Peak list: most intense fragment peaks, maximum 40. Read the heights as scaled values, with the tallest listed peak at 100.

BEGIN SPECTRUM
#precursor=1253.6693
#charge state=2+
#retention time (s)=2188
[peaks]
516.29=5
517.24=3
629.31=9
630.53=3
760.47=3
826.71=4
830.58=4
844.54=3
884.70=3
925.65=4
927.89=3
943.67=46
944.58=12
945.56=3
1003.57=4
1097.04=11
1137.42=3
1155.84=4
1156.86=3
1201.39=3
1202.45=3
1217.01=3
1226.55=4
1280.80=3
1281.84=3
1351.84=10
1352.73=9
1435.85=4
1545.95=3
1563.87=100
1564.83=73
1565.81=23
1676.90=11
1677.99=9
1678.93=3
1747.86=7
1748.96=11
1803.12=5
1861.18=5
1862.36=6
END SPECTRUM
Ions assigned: y10 at 1003.57, y13 +GGY at 1280.80, y14 +A at 1351.84, y16 +PD at 1563.87, y17 +I at 1676.90, y18 +A at 1747.86, y19 +L at 1861.18, y22++ +PAY at 1097.04, b8 at 830.58, b9 +I at 943.67, b11 +PD at 1155.84, b12 +A at 1226.55, b18 at 1803.12, y16-H2O at 1545.95, y24-H2O++ at 1201.39, b6-NH3 at 629.31, b9-H2O at 925.65, b9 iso1 at 944.58, b11 iso1 at 1156.86, y13 iso1 at 1281.84, y14 iso1 at 1352.73, y16 iso1 at 1564.83, y17 iso1 at 1677.99, y19 iso1 at 1862.36
Peptide: SKVPAYLAIPDAGGYSVLTAWAAGK
Assignment confidence: 0.90
Next best: none found
Modified residues: none | Elemental formula: C117H180N28O33 | Monoisotopic mass: 2505.3268 Da | Error: -1.1 ppm | Intensity explained: 81% | Observed mass: 2505.324 Da

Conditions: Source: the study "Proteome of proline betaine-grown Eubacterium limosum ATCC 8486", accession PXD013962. The material is from Eubacterium limosum. Conditions of this sample: strain: ATCC 8486; material: cells; medium: defined medium with 50 mM proline betaine; treatment: growth substrate proline betaine. Digestion: trypsin. The peptides were measured on Orbitrap Fusion. MS2 resolution: low (0.5 m/z tolerance).